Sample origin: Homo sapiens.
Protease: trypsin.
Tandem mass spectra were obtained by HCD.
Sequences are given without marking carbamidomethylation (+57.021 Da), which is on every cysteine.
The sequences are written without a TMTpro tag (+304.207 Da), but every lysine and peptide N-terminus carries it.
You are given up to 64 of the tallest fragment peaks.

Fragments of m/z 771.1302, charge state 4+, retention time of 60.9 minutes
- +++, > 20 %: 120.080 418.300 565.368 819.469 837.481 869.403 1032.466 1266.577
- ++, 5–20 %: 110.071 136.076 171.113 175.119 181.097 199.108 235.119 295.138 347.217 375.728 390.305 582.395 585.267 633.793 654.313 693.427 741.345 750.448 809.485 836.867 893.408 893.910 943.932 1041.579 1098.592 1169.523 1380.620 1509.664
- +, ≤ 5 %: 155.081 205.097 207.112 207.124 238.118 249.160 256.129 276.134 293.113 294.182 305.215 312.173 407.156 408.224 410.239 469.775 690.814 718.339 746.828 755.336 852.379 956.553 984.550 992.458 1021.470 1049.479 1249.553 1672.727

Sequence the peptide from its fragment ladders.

The neutral mass is 3080.492 Da for the 4+ precursor at m/z 771.1302.

We read the y series from the C-terminus, starting from water plus a proton (19.018):
y1 175.119: +156.101 = R
y(n) 654.313: +479.194 = unidentified residues
y(n) 741.345: +87.032 = S
y(n) 869.403: +128.058 = Q
y(n) 1032.466: +163.063 = Y
y(n) 1169.523: +137.057 = H
y(n) 1266.577: +97.054 = P
y(n) 1380.620: +114.043 = N
y(n) 1509.664: +129.044 = E
y(n) 1672.727: +163.063 = Y
Remainder from the last y ion to MH+: 1408.77 = unidentified residues

Take a proton (1.007) as the start and read the b series from the N-terminus:
b1 418.300: +417.293 = L/I with the terminal +304.21
b2 565.368: +147.068 = F
b3 693.427: +128.059 = Q
b4 750.448: +57.021 = G
b5 837.481: +87.033 = S
b6 984.550: +147.069 = F
b(n) 1098.592: +114.042 = possibly N, or G + G

From b 1098.592, y 1672.727 and the neutral mass: 311.19 = unidentified residues

That gives LFQGSF[114.042 Da][311.19 Da]YENPHYQS[479.194 Da]R; these steps do not settle the rest. Each L may be isoleucine.

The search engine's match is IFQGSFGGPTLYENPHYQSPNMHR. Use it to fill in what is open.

GG weighs 114.043, for the gap of 114.042.
PTL weighs 311.185, for the gap of 311.19.
PNMH weighs 479.195, for the gap of 479.194.
Peptide mass: 3080.489 Da (calculated).

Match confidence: confident, 99%
Identified fragments: [(175.119, "y1"), (654.313, "y5"), (741.345, "y6"), (869.403, "y7"), (1032.466, "y8"), (1169.523, "y9"), (585.267, "y9^2"), (1266.577, "y10"), (633.793, "y10^2"), (1380.620, "y11"), (690.814, "y11^2"), (1509.664, "y12"), (755.336, "y12^2"), (1672.727, "y13"), (836.867, "y13^2"), (893.408, "y14^2"), (943.932, "y15^2"), (992.458, "y16^2"), (1049.479, "y18^2"), (418.300, "b1"), (565.368, "b2"), (693.427, "b3"), (750.448, "b4"), (837.481, "b5"), (984.550, "b6"), (1098.592, "b8"), (852.379, "y7-NH3"), (1249.553, "y10-NH3"), (746.828, "y12-NH3^2"), (819.469, "b5-H2O"), (390.305, "a1"), (809.485, "a5"), (956.553, "a6"), (155.081, "GP internal"), (171.113, "PT-CO internal"), (181.097, "PT-H2O internal"), (199.108, "PT internal"), (205.097, "FG internal"), (207.124, "PH-CO internal"), (235.119, "PH internal"), (238.118, "GPT-H2O internal"), (256.129, "GPT internal"), (276.134, "FQ internal"), (293.113, "YE internal"), (407.156, "YEN internal"), (718.339, "PTLYEN internal"), (110.071, "Imm-H"), (120.080, "Imm-F"), (136.076, "Imm-Y"), (305.215, "cleaved tag"), (893.910, "y14^2 13C")]